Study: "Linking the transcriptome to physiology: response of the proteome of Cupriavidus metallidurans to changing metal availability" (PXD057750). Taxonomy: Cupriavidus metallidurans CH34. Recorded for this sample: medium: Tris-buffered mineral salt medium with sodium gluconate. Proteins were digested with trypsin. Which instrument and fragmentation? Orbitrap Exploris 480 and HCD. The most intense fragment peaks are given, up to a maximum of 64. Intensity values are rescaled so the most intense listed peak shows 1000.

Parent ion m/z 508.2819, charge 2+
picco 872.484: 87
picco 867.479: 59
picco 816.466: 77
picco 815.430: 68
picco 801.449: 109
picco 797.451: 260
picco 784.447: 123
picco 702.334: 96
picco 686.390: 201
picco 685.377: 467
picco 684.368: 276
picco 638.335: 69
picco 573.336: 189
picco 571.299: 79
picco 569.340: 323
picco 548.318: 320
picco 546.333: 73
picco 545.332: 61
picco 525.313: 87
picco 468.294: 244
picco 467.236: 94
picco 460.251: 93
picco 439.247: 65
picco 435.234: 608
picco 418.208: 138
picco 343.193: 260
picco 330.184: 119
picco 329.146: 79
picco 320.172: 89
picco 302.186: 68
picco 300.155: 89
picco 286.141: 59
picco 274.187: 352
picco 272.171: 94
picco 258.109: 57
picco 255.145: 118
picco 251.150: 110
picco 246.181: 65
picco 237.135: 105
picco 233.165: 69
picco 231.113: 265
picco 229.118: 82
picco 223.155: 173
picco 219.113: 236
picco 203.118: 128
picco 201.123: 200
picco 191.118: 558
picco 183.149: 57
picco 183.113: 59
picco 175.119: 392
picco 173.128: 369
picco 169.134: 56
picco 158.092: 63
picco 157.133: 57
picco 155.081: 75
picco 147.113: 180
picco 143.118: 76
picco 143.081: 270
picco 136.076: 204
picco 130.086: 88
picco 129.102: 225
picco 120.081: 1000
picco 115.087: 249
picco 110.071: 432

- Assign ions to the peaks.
  - imm. F, 120.08
- a2, 191.12
- y1, 175.12
- y5, 569.34
- y6, 684.37
- y7, 797.45
- y4, 468.29
- b2, 219.11
- y2-NH3, 255.15
- y2, 272.17
- y1-NH3, 158.09

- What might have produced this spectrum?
  AFLDTPVPR (99%)

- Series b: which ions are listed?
  b2.

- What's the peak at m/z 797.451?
  The signal at m/z 797.451 is annotated y7: the last 7 residues (LDTPVPR), charge 1+.